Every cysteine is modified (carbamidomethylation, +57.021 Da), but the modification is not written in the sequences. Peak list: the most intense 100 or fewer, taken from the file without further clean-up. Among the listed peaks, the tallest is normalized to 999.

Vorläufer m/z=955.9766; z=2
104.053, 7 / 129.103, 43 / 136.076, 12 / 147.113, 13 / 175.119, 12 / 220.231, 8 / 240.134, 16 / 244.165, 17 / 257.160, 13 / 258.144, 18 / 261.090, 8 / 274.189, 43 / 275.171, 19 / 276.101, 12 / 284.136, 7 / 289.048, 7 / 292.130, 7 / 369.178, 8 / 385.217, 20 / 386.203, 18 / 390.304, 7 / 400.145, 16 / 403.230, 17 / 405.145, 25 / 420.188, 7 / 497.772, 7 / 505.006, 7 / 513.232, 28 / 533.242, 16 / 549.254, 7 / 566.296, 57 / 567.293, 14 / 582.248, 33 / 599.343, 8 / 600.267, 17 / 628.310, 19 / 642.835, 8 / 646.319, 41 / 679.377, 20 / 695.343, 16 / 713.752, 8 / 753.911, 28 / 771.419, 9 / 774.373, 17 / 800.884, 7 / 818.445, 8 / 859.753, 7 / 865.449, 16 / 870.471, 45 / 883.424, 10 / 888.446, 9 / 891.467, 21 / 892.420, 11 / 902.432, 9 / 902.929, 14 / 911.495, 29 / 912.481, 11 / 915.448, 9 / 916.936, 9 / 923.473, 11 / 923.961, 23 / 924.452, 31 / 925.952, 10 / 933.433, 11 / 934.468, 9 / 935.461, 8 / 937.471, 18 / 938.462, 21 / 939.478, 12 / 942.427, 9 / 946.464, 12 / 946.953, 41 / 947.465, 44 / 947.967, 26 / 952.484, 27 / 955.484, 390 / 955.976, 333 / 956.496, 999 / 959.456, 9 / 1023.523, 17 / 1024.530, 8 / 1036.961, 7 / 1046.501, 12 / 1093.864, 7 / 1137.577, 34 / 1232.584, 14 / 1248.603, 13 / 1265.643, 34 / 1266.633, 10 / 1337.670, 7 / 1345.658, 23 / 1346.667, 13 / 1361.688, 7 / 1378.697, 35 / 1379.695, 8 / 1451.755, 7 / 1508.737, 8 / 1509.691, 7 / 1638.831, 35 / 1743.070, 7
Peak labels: 104.053 Imm-M, 129.103 y1-H2O, 136.076 Imm-Y, 147.113 y1, 257.160 y2-H2O, 258.144 y2-NH3, 261.090 int ME, 275.171 y2, 276.101 b3, 292.130 int YQ, 385.217 y3-H2O, 386.203 y3-NH3, 403.230 y3, 405.145 b4, 420.188 int YQQ, 533.242 b5, 566.296 y4, 628.310 b6-H2O, 646.319 b6, 679.377 y5, 753.911 y12++, 774.373 b7, 865.449 y6, 934.468 y7-H2O, 942.427 b9-NH3, 946.953 parent-H2O++, 952.484 y7, 955.976 parent++, 959.456 b9, 1023.523 y8, 1024.530 y8 isotope, 1046.501 b10, 1137.577 y9, 1232.584 b11, 1248.603 y10-NH3, 1265.643 y10, 1345.658 b12, 1346.667 b12 isotope, 1361.688 y11-NH3, 1378.697 y11, 1379.695 y11 isotope, 1508.737 b13
What it could be:
  SGMEKLQNASWIYQQK	0.99
Mods: none
Elemental formula: C84H131N23O26S
Intensity explained: 33%
Residues the ladder does not order: S1-M3

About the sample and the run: Recorded for this sample: run type: standard. Fragmentation type: HCD. The peptides are synthetic standards.